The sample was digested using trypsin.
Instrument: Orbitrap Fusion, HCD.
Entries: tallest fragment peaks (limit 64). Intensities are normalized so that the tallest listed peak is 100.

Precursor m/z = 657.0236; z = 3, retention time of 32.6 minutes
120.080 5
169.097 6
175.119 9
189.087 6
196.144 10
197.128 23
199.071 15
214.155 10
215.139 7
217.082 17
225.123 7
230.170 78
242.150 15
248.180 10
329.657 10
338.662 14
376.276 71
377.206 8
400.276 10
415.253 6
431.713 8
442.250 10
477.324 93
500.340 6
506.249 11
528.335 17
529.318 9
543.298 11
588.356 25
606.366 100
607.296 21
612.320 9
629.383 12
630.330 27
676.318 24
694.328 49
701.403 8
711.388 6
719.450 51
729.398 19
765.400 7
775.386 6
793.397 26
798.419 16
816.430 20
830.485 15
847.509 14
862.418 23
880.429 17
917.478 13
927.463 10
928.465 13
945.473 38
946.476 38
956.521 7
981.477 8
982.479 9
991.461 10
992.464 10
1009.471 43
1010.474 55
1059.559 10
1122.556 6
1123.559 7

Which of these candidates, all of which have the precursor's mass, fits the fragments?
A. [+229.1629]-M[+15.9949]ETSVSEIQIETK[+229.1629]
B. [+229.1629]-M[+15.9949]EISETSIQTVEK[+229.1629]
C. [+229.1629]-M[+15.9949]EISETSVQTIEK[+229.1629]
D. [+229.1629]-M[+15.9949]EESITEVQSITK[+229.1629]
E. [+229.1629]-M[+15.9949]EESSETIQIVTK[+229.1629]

A, that is, [+229.1629]-M[+15.9949]ETSVSEIQIETK[+229.1629]. Matched b and y ion counts: 13 for A, 3 for B, 6 for C, 4 for D and 4 for E.

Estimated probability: 0.99
Peak identities:
y3 606.366
y2 477.324
cleaved tag 230.170
y1 376.276
y4 719.450
b4 694.328
b7 1009.471
b7-CH4SO M+1 946.476
b7-CH4SO 945.473
b4-CH4SO 630.330
b5 793.397
y3-H2O 588.356
b4-H2O 676.318
b6-H2O 862.418
b3 607.296
b6-CH4SO 816.430
b5-CH4SO 729.398
int. SE 217.082
b6 880.429
int. SE-H2O 199.071
y5-NH3 830.485
int. IQ 242.150
y5 847.509
b3-CH4SO 543.298
b2 506.249
b7-H2O M+1 992.464
b7-H2O 991.461
b2-CH4SO 442.250
int. IQ-CO 214.155
a7 M+1 982.479
a7 981.477
b1 377.206
b8 M+1 1123.559
a5 765.400
int. TS 189.087
y5-H2O++ 415.253
b5-H2O 775.386
b8 1122.556